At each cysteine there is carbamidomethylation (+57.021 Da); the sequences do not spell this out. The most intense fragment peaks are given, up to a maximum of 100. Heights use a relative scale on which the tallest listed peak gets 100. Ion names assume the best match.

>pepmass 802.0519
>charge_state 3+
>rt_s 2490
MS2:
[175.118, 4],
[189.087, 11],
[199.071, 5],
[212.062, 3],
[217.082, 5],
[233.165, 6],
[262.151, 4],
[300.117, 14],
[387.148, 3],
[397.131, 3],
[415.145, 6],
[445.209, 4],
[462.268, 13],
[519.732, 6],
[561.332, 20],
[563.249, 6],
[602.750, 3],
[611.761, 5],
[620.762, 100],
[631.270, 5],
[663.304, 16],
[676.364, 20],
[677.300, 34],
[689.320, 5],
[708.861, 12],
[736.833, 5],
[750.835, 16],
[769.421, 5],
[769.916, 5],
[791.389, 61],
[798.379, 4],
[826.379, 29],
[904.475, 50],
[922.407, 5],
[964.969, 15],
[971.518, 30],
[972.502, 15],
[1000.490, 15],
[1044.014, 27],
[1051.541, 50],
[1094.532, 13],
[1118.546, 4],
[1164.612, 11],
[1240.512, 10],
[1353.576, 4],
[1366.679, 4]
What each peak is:
* 175.118 = y1
* 189.087 = a2
* 199.071 = b2-H2O
* 217.082 = b2
* 262.151 = y2
* 300.117 = b3-H2O
* 387.148 = b4-H2O
* 415.145 = internal PDSD
* 462.268 = y4
* 519.732 = b10(2+)
* 561.332 = y5
* 563.249 = b11(2+)
* 611.761 = b12-H2O(2+)
* 620.762 = b12(2+)
* 676.364 = y6
* 677.300 = b13(2+)
* 689.320 = b7
* 750.835 = b14(2+)
* 791.389 = y7
* 798.379 = b15-H2O(2+)
* 826.379 = b8
* 904.475 = y8
* 922.407 = b17(2+)
* 964.969 = y17(2+)
* 1000.490 = y18(2+)
* 1044.014 = y19(2+)
* 1051.541 = y9
* 1094.532 = y20(2+)
* 1164.612 = y10
* 1240.512 = b12
* 1366.679 = y12
Hits: {"DTTSAGRHPDSDIFLDDVTVSR": 0.99}
Error: +1.5 ppm; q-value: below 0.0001; Order not fixed by the main ion series: D1-T2, G6-R7, P9-D10, T19-V20

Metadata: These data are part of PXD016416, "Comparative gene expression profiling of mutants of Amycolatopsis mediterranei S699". Taxonomy: Amycolatopsis mediterranei S699. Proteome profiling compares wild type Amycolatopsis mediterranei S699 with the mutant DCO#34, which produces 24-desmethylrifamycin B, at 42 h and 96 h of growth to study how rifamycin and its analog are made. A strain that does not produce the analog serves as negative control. Recorded for this sample: material: cells. Enzymatic digestion was performed using trypsin. Data were collected on Q Exactive.